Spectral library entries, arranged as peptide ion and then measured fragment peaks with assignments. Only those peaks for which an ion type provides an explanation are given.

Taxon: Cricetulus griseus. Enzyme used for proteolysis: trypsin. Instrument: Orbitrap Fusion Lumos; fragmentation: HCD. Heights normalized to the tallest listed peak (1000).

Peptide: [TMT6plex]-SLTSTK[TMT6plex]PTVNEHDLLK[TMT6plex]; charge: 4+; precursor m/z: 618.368
[
230.171 ; intensité 642 = tag ion
253.094 ; intensité 197 = internal HD
317.203 ; intensité 135 = b1
376.277 ; intensité 818 = y1
427.769 ; intensité 172 = y5^2+
430.287 ; intensité 108 = b2
489.361 ; intensité 794 = y2
529.835 ; intensité 65 = b6-18^2+
531.335 ; intensité 87 = b3
538.841 ; intensité 1000 = b6^2+
585.334 ; intensité 105 = b12^3+
602.445 ; intensité 802 = y3
623.677 ; intensité 532 = b13^3+
628.885 ; intensité 116 = b8-18^2+
637.891 ; intensité 445 = b8^2+
687.425 ; intensité 346 = b9^2+
717.472 ; intensité 928 = y4
719.415 ; intensité 68 = b5
744.446 ; intensité 766 = b10^2+
808.968 ; intensité 810 = b11^2+
854.531 ; intensité 158 = y5
1079.600 ; intensité 115 = y7-18
]
How sure: 0.99

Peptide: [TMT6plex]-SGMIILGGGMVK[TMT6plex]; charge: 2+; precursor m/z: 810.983
[
230.170 ; intensité 1000 = tag ion
374.224 ; intensité 181 = b2
376.277 ; intensité 482 = y1
475.345 ; intensité 150 = y2
477.269 ; intensité 212 = a3
505.265 ; intensité 748 = b3
590.354 ; intensité 316 = a4
618.348 ; intensité 962 = b4
703.437 ; intensité 148 = a5
720.428 ; intensité 169 = y5
731.432 ; intensité 503 = b5
777.449 ; intensité 473 = y6
844.517 ; intensité 222 = b6
890.532 ; intensité 407 = y7
901.542 ; intensité 93 = b7
958.558 ; intensité 120 = b8
1003.617 ; intensité 168 = y8
1015.582 ; intensité 194 = b9
1116.700 ; intensité 110 = y9
1146.623 ; intensité 96 = b10
]
How sure: 0.99

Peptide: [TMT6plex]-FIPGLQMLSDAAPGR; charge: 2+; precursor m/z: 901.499
[
120.081 ; intensité 121 = F immonium
155.082 ; intensité 82 = internal PG
175.119 ; intensité 111 = y1
230.170 ; intensité 1000 = tag ion
268.166 ; intensité 54 = internal IPG
312.167 ; intensité 160 = y3-17
329.194 ; intensité 116 = y3
349.244 ; intensité 236 = a1
377.239 ; intensité 619 = b1
396.225 ; intensité 77 = internal PGLQ
462.328 ; intensité 176 = a2
471.267 ; intensité 444 = y5
490.323 ; intensité 252 = b2
587.380 ; intensité 65 = b3
640.349 ; intensité 43 = internal PGLQML
644.397 ; intensité 68 = b4
885.540 ; intensité 64 = b6
1045.509 ; intensité 42 = y10
1215.614 ; intensité 57 = y12
1312.668 ; intensité 568 = y13
1331.724 ; intensité 48 = b10
1425.753 ; intensité 77 = y14
]
How sure: 0.99

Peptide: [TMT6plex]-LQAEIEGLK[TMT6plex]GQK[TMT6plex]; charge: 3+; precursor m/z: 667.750
[
230.170 ; intensité 1000 = tag ion
315.260 ; intensité 127 = a1
343.255 ; intensité 233 = b1
376.277 ; intensité 293 = y1
471.313 ; intensité 139 = b2
542.351 ; intensité 48 = b3
544.864 ; intensité 104 = y6^2+
561.357 ; intensité 150 = y3
671.393 ; intensité 146 = b4
765.968 ; intensité 49 = y10^2+
784.477 ; intensité 51 = b5
913.525 ; intensité 65 = b6
970.542 ; intensité 51 = b7
]
How sure: 0.99

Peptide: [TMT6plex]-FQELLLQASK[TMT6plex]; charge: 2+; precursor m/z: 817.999
[
120.081 ; intensité 60 = F immonium
230.171 ; intensité 1000 = tag ion
349.245 ; intensité 86 = a1
376.277 ; intensité 304 = y1
377.240 ; intensité 123 = b1
463.309 ; intensité 124 = y2
505.299 ; intensité 113 = b2
534.346 ; intensité 141 = y3
606.346 ; intensité 87 = a3
634.341 ; intensité 276 = b3
662.405 ; intensité 149 = y4
719.430 ; intensité 61 = a4
747.425 ; intensité 256 = b4
775.489 ; intensité 114 = y5
860.510 ; intensité 204 = b5
888.574 ; intensité 73 = y6
973.594 ; intensité 92 = b6
]
How sure: 0.99